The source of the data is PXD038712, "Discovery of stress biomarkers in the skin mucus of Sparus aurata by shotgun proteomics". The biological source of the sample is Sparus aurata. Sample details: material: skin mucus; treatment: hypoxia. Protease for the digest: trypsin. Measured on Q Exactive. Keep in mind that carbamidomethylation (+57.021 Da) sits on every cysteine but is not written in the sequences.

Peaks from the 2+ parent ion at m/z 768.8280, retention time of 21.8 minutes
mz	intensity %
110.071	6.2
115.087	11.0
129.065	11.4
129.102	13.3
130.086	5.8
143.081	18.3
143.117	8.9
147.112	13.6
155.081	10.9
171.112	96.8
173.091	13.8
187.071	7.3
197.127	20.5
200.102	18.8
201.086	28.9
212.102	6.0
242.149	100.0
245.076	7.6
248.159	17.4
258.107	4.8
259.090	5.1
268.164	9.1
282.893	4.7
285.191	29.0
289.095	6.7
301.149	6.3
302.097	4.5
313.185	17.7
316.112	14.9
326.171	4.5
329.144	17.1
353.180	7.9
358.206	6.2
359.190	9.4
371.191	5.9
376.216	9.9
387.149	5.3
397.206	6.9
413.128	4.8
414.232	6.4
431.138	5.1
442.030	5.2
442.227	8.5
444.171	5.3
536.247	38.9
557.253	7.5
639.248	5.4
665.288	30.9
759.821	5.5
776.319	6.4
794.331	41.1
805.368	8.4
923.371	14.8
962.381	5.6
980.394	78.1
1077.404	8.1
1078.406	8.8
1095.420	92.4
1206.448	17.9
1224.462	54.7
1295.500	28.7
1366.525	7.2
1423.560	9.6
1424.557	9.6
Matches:
  LGAAEDGEEECQTK | 99%
Theoretical neutral mass: 1535.6410 Da
Explained intensity: 89%
Backbone bonds with an ion: 13 of 13
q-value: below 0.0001
Source protein: INO80 complex subunit E (si:ch73-54f23.2, A0A671YJC8)
Species: Sparus aurata
Precursor neutral mass: 1535.641 Da
Fragment matches:
m/z 147.112: y_1
m/z 248.159: y_2
m/z 376.216: y_3
m/z 536.247: y_4
m/z 665.288: y_5
m/z 794.331: y_6
m/z 923.371: y_7
m/z 980.394: y_8
m/z 1095.420: y_9
m/z 1224.462: y_10
m/z 1295.500: y_11
m/z 1366.525: y_12
m/z 1423.560: y_13
m/z 171.112: b_2
m/z 242.149: b_3
m/z 313.185: b_4
m/z 442.227: b_5
m/z 557.253: b_6
m/z 129.102: y_1-H2O
m/z 130.086: y_1-NH3
m/z 358.206: y_3-H2O
m/z 359.190: y_3-NH3
m/z 776.319: y_6-H2O
m/z 962.381: y_8-H2O
m/z 1077.404: y_9-H2O
m/z 1206.448: y_10-H2O
m/z 639.248: y_11-H2O++
m/z 143.117: a_2
m/z 285.191: a_4
m/z 414.232: a_5
m/z 759.821: parent-H2O++
m/z 115.087: internal-AA-CO
m/z 129.065: internal-GA
m/z 143.081: internal-AA
m/z 173.091: internal-AE-CO
m/z 187.071: internal-GE
m/z 200.102: internal-GAA
m/z 201.086: internal-AE
m/z 245.076: internal-ED
m/z 259.090: internal-EE
m/z 289.095: internal-CQ
m/z 302.097: internal-EDG
m/z 316.112: internal-AED
m/z 329.144: internal-GAAE
m/z 387.149: internal-AAED
m/z 431.138: internal-EDGE
m/z 1078.406: y_9-H2O isotope
m/z 1424.557: y_13 isotope